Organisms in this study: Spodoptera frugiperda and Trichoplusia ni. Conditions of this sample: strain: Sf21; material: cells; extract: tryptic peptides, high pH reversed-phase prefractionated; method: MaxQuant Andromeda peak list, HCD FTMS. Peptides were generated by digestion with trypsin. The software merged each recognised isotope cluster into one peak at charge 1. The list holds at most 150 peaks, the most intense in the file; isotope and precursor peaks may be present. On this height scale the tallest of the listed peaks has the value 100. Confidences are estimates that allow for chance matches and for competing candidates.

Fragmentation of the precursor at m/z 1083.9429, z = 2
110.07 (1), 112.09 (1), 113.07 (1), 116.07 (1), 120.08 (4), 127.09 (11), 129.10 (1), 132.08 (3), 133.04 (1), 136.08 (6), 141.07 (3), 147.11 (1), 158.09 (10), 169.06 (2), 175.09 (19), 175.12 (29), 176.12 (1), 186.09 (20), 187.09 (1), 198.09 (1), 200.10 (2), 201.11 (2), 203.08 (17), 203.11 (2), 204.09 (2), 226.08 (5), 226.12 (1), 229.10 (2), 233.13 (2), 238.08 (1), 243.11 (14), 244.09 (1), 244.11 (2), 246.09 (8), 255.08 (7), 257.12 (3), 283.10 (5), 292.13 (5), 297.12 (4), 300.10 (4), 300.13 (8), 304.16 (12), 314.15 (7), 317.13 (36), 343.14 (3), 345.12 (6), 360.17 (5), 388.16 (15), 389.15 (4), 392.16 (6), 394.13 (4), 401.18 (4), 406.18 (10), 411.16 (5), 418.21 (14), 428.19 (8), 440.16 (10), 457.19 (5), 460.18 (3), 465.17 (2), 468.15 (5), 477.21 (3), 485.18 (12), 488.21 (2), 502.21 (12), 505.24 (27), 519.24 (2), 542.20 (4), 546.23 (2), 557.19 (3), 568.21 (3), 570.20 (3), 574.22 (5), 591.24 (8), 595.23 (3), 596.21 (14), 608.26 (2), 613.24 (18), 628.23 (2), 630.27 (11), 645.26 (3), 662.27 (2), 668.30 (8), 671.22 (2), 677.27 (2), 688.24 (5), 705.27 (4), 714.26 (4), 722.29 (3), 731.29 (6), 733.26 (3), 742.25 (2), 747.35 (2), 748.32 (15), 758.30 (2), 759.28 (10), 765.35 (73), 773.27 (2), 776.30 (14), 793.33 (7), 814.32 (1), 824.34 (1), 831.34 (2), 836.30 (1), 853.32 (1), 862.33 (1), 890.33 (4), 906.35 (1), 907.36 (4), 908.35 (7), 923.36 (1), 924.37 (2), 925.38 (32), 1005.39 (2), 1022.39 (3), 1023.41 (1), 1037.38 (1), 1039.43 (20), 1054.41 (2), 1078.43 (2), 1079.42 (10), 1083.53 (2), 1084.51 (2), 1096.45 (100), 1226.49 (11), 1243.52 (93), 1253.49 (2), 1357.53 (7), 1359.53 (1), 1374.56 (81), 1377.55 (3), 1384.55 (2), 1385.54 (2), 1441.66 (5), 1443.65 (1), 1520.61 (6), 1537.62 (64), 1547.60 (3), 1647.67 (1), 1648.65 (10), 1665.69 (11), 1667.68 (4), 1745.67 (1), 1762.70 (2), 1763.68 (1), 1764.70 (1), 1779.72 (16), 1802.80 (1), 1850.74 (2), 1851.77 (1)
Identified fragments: 112.09: imm. R-NH3 | 120.08: imm. F | 133.04: imm. C(cam) | 136.08: imm. Y | 158.09: y1-NH3 | 175.09: a2 | 175.12: y1 | 176.12: y1 M+1 | 186.09: int(NA) | 187.09: int(NA) M+1 | 203.08: b2 | 204.09: b2 M+1 | 226.08: int(NE-H2O) | 243.11: int(NQ) | 244.09: int(NE) | 244.11: int(NQ) M+1 | 246.09: int(MN) | 292.13: int(QY) | 300.10: b3-NH3 | 300.13: int(NAN) | 304.16: y2 | 314.15: int(ANQ) | 317.13: b3 | 360.17: a4 | 388.16: b4 | 401.18: y3-NH3 | 418.21: y3 | 428.19: int(NANQ) | 477.21: int(ANQY) | 485.18: b5-NH3 | 488.21: y4-NH3 | 502.21: b5 | 505.24: y4 | 591.24: int(PYSNE) | 613.24: b6-NH3 | 630.27: b6 | 668.30: y5 | 747.35: y6-H2O | 748.32: y6-NH3 | 765.35: y6 | 776.30: b7-NH3 | 793.33: b7 | 824.34: y13-H2O²⁺ | 908.35: y7-NH3 | 924.37: b8 | 925.38: y7 | 1022.39: y8-NH3 | 1039.43: y8 | 1054.41: b9-NH3 | 1078.43: y9-H2O | 1079.42: y9-NH3 | 1096.45: y9 | 1226.49: y10-NH3 | 1243.52: y10 | 1357.53: y11-NH3 | 1374.56: y11 | 1537.62: y12 | 1647.67: y13-H2O | 1648.65: y13-NH3 | 1665.69: y13 | 1762.70: y14-NH3 | 1779.72: y14 | 1850.74: y15
Peptide candidates:
1. AMNANQYMFGNC(+57.02)PYSNER - 99%
Formula: C90H131N27O30S3
Precursor error: -0.2 ppm
Explained intensity: 78%
Bonds covered: 16 of 17
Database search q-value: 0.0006